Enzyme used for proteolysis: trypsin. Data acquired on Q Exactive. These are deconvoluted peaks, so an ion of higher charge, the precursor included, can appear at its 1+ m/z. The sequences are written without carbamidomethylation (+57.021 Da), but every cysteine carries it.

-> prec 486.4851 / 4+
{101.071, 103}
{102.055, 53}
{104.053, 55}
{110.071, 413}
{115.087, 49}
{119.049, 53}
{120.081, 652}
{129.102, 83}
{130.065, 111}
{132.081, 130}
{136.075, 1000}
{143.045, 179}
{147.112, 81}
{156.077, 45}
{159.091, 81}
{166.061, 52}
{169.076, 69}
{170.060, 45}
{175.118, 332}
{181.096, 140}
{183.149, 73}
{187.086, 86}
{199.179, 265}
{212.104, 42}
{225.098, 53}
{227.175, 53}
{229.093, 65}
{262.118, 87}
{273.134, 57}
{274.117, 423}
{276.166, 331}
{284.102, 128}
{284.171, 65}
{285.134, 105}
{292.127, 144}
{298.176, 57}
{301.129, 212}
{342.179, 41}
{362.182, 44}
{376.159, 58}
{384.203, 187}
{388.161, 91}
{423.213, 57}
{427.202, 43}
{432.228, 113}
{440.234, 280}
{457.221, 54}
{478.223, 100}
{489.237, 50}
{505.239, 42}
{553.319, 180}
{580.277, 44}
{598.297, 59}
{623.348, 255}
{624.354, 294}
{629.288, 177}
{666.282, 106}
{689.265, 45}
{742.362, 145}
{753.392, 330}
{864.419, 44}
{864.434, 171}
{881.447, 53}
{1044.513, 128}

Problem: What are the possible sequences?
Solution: DWYHSPIYQEALQHR
Assignment confidence: 99%

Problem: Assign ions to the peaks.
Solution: 101.071 [imm. Q] | 102.055 [imm. E] | 110.071 [imm. H] | 136.075 [imm. Y] | 159.091 [imm. W] | 175.118 [y1+] | 212.104 [y3-NH3++] | 225.098 [HS internal] | 273.134 [YH-CO internal] | 274.117 [a2+] | 284.102 [b2-H2O+] | 292.127 [YQ internal] | 298.176 [SPI internal] | 301.129 [YH internal] | 388.161 [YHS internal] | 423.213 [y3-NH3+] | 432.228 [y7-H2O++] | 440.234 [y3+] | 553.319 [y4+] | 624.354 [y5+] | 689.265 [b5+] | 753.392 [y6+] | 864.434 [y7-NH3+] | 881.447 [y7+] | 1044.513 [y8+]

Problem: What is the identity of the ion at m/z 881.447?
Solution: m/z 881.447 is due to y7+, that is, the last 7 residues (QEALQHR), charge 1+.

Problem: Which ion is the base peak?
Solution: That's imm. Y at m/z 136.075, in other words the immonium ion of tyrosine.